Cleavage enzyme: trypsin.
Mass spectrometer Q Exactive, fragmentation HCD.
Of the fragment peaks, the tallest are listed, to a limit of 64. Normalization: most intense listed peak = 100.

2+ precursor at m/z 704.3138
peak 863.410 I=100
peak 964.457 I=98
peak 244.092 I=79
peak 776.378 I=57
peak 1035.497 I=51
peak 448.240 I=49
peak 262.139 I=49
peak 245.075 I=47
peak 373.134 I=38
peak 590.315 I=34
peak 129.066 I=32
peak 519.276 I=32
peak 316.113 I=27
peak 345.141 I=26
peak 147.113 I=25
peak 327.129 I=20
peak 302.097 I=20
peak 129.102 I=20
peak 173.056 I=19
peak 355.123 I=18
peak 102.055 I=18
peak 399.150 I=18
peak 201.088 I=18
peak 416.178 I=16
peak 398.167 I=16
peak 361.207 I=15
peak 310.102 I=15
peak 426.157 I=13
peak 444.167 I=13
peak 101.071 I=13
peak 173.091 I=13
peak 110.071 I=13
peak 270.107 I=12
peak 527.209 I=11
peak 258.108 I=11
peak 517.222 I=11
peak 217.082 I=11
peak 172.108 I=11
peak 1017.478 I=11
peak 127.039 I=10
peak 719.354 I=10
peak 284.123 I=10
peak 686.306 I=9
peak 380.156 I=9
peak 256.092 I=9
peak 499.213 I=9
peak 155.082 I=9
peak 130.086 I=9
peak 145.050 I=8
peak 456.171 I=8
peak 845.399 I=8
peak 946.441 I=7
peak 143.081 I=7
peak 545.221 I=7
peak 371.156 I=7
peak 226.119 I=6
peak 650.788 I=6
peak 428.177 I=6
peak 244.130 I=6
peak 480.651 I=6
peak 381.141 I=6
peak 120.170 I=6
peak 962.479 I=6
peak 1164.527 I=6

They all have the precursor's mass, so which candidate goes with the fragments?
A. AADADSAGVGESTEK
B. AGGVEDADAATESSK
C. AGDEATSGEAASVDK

C. Matches among the b and y ions: 5 for A, 2 for B and 16 for C.

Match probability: 99%
What each peak is:
* 101.071 = a2
* 102.055 = immonium E
* 129.066 = b2
* 129.102 = y1-H2O
* 130.086 = y1-NH3
* 143.081 = int(AA)
* 147.113 = y1
* 155.082 = int(AT-H2O)
* 173.056 = int(GD)
* 173.091 = int(AT)
* 201.088 = int(EA)
* 217.082 = int(DE-CO)
* 244.092 = b3
* 244.130 = y2-H2O
* 245.075 = int(DE)
* 258.108 = int(GEA)
* 262.139 = y2
* 302.097 = int(GDE)
* 316.113 = int(DEA)
* 345.141 = a4
* 355.123 = b4-H2O
* 361.207 = y3
* 373.134 = b4
* 448.240 = y4
* 517.222 = a6
* 519.276 = y5
* 527.209 = b6-H2O
* 545.221 = b6
* 590.315 = y6
* 719.354 = y7
* 776.378 = y8
* 845.399 = y9-H2O
* 863.410 = y9
* 946.441 = y10-H2O
* 964.457 = y10
* 1017.478 = y11-H2O
* 1035.497 = y11
* 1164.527 = y12